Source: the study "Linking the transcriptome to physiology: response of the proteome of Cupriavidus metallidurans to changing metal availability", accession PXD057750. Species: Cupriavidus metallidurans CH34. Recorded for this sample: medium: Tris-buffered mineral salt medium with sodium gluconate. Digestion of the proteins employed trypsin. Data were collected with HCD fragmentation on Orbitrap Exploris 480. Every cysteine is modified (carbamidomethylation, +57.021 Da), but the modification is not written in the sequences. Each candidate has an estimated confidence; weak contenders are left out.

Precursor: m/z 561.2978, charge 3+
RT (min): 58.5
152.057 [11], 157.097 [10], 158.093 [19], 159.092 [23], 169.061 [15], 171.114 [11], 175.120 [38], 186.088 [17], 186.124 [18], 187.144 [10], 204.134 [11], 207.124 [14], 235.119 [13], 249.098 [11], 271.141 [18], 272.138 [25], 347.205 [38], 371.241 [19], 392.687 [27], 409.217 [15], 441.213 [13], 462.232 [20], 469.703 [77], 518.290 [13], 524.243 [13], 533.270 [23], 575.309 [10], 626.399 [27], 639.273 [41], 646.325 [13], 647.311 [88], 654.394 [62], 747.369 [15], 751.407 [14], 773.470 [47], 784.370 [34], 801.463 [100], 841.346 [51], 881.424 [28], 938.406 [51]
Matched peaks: 158.093 (y1-17), 175.120 (y1), 186.088 (NA internal), 186.124 (b3(2+)), 187.144 (a2), 207.124 (PH-28 internal), 235.119 (PH internal), 347.205 (y3), 371.241 (b3), 392.687 (y7(2+)), 441.213 (y8(2+)), 462.232 (y4), 518.290 (b9(2+)), 533.270 (y5), 575.309 (b10(2+)), 626.399 (a6), 647.311 (y6), 654.394 (b6), 773.470 (a7), 784.370 (y7), 801.463 (b7), 881.424 (y8)
Best candidate: LTRPSVFPHNADATR, probability 99%
PTMs: none
Formula: C73H116N24O22
Monoisotopic mass: 1680.8696 Da
Error: +1.2 ppm
Backbone bonds with an ion: 9 of 14
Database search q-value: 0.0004
Protein match: Quinone oxidoreductase, NADPH-dependent (qor, Q1LRZ3)
Position in protein: 263-277
Specificity: one end was not made by the enzyme